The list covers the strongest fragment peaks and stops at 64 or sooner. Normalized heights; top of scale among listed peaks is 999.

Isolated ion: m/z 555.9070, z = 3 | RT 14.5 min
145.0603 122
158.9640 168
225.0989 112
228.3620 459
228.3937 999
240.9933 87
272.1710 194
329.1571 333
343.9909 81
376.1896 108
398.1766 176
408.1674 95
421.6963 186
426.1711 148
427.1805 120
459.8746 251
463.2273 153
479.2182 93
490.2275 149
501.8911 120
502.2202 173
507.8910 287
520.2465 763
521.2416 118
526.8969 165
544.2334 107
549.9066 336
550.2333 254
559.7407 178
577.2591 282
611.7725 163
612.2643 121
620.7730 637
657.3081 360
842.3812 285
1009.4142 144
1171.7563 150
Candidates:
#1 SGSGHSSSHGQHGSGSGR, 0.99
Precursor error: -0.5 ppm; Explained intensity: 62%; Backbone bonds with an ion: 10 of 17; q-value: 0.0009; Protein's organism: Homo sapiens; Cleavage: one end was not made by the enzyme
Explained peaks: 145.0603 is b2; 225.0989 is internal HS; 329.1571 is y7++; 376.1896 is y4; 398.1766 is a5; 408.1674 is b5-H2O; 421.6963 is y9++; 426.1711 is b5; 463.2273 is y5; 490.2275 is y10++; 507.8910 is y16+++; 520.2465 is y6; 526.8969 is y17+++; 549.9066 is p-H2O+++; 550.2333 is p-NH3+++; 577.2591 is y12++; 611.7725 is y13-H2O++; 612.2643 is y13-NH3++; 620.7730 is y13++; 657.3081 is y7; 842.3812 is y9; 1009.4142 is b11

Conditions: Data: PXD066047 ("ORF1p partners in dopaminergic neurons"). Species in the dataset: Homo sapiens and Mus musculus. The sample: material: differentiated dopaminergic neurons. Digestion was done with trypsin. Fragment spectra were generated by HCD and measured on Orbitrap Exploris 480.